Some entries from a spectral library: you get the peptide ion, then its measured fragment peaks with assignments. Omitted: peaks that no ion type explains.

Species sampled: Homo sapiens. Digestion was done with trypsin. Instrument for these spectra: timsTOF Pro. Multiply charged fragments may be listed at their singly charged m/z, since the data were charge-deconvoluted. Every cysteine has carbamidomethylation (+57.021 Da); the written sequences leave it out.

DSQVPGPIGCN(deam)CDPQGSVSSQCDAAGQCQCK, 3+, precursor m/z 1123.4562
331.124(28.59) <b3>;
402.196(10.75) <a4>;
430.191(100.00) <b4>;
578.204(7.92) <y4-NH3>;
582.267(4.66) <internal PGPIGC>;
584.265(6.30) <b6>;
595.237(15.86) <y4>;
663.255(6.33) <y11^2+>;
706.774(4.13) <y12^2+>;
780.315(24.51) <y6>;
794.408(33.42) <b8>;
851.348(13.16) <y7>;
922.381(8.89) <y8>;
1011.459(5.73) <b10>;
1041.911(8.26) <y19^2+>;
1197.429(4.64) <y10>;
1259.469(5.88) <y22^2+>;
1287.978(13.82) <y23^2+>;
1394.539(12.47) <y12-H2O>;
1461.589(6.08) <y27-NH3^2+>;
1499.564(14.76) <y13>;
1598.656(4.04) <y14>;
1742.705(5.10) <y16>;
2357.873(8.36) <y21>;
2557.942(3.91) <y23-NH3>;
2939.142(61.91) <y27>;
3368.349(70.31) <precursor>
Chance of being right: 90%
Next best: DSQVPGPIGCNCDPQ(deam)GSVSSQCDAAGQCQCK 5%

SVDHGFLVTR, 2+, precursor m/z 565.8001
253.092(3.21) <internal DH>;
259.144(4.27) <y2-NH3>;
406.726(3.41) <y7-NH3^2+>;
411.200(9.76) <a4>;
439.198(14.94) <b4>;
513.773(4.53) <y9-NH3^2+>;
522.286(13.02) <y9^2+>;
635.388(11.73) <y5>;
692.414(100.00) <y6>;
756.357(2.45) <b7>;
829.472(25.56) <y7>;
926.478(23.36) <y8-H2O>;
944.500(59.67) <y8>;
1130.600(85.64) <precursor>
Chance of being right: 99%

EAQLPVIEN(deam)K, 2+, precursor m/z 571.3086
262.137(3.52) <y2>;
311.134(16.87) <b3-H2O>;
329.146(6.41) <b3>;
391.181(13.76) <y3>;
439.256(6.06) <internal PVIE>;
504.268(17.96) <y4>;
603.343(6.86) <y5>;
638.346(3.70) <b6>;
700.388(100.00) <y6>;
813.473(18.98) <y7>;
923.516(3.80) <y8-H2O>
Chance of being right: 98%